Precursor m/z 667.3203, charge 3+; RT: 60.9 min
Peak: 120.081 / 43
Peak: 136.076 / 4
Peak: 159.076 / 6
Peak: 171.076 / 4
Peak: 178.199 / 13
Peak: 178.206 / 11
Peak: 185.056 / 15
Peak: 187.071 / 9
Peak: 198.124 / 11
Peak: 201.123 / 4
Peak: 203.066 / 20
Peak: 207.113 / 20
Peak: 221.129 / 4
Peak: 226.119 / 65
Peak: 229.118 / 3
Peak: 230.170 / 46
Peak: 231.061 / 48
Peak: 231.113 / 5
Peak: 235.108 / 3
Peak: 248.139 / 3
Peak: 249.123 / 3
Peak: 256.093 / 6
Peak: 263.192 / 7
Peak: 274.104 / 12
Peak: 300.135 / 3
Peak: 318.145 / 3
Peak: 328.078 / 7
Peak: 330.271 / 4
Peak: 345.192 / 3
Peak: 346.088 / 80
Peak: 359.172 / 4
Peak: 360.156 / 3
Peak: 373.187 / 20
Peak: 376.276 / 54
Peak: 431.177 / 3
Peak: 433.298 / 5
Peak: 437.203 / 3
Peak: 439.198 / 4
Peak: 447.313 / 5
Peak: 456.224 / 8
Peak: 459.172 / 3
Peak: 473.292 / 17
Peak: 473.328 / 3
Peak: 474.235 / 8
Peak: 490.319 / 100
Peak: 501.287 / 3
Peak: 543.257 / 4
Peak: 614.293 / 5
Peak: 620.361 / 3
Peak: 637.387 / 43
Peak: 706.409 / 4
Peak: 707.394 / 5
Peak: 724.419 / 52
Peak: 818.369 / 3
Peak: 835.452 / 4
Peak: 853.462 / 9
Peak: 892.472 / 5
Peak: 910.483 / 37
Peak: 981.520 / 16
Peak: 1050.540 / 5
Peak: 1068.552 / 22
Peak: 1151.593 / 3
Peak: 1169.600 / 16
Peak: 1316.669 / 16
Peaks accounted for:
y1 +K(tmt)	376.276
y2 +N	490.319
y3 +F	637.387
y4 +S	724.419
y5 +E	853.462
y6 +G	910.483
y7 +A	981.520
y8 +S	1068.552
y9 +T	1169.600
y10 +F	1316.669
b2 +DD	231.061
b3 +D	346.088
b4 +L	459.172
y2-17	473.292
y3-17	620.361
y4-18	706.409
y4-17	707.394
y5-18	835.452
y6-18	892.472
y8-18	1050.540
y9-18	1151.593
b3-18	328.078
a2	203.066
a4	431.177
int SA	159.076
int GE	187.071
int PQ-28	198.124
int DL-28	201.123
int SF-28	207.113
int FT-28	221.129
int PQ	226.119
int DL	229.118
int FT-18	231.113
int SF	235.108
int FT	249.123
int GES-18	256.093
int GES	274.104
int PQF	373.187
int PQFT	474.235
imm F	120.081
intact tag	230.170
Ranking:
  DDDLPQFTSAGESFNK(tmt) (99%)
Modified residues: a TMT 6/10/11-plex tag on K16; Precursor error: +0.9 ppm; Matched intensity: 88%; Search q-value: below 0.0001; Neutral mass: 1998.939 Da; Residues whose order the peaks leave open: P5-Q6

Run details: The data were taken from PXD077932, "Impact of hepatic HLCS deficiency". Origin (species): Mus musculus. Conditions of this sample: run type: fraction series; material: liver; genotype: Hlcs floxed; time: 24 h fasted; tmt mix: eGFP-injected control and iCre-injected Hlcs liver knockout; fraction: 23. Proteins were digested with trypsin. Mass spectrometer Orbitrap Fusion Lumos, fragmentation HCD.